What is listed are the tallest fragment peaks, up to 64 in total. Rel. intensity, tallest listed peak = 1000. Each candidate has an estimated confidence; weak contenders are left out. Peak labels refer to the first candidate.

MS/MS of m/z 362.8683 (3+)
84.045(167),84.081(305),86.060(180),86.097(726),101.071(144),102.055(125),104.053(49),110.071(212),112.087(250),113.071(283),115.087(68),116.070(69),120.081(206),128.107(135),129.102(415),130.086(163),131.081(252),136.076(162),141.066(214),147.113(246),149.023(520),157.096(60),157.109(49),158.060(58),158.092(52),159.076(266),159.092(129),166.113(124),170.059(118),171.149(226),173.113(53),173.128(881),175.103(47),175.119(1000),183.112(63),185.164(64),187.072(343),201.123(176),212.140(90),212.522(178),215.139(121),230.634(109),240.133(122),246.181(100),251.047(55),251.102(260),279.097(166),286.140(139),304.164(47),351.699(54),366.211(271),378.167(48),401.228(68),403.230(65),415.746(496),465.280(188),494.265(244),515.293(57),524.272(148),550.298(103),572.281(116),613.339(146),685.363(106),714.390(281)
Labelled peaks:
y1 +R	175.119
y2 2+ +R	166.113
y3 2+ +E	230.634
y5 2+ +LE	351.699
y6 2+ +V	401.228
y8 2+ +AD	494.265
b3 +VAD	286.140
y1-H2O	157.109
y1-NH3	158.092
y4-NH3	572.281
y5-NH3	685.363
immonium E-H2O	84.045
immonium L/I	86.097
immonium E	102.055
immonium R-NH3	112.087
What it could be:
1. VADVLEERR (confident, 99%)
Modifications: none | Theoretical neutral mass: 1085.5829 Da | Mass error: +0.1 ppm | Backbone bonds with an ion: 6 of 8 | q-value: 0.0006

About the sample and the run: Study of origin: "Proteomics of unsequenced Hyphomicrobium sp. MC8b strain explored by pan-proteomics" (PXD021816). Species of origin: Hyphomicrobium sp. MC8b. Cell pellets lysed in LDS buffer with bead beating; short SDS-PAGE, single gel band in-gel trypsin digestion; nanoLC C18 90-min gradient on Q Exactive HF, Top20 data-dependent HCD, label-free quantification. The sample: strain: MC8b; material: cells; medium: mineral minimal medium; time: exponential phase; genome: PRJEB40967. The protein sample was treated with trypsin for digestion. MS instrument: Q Exactive HF.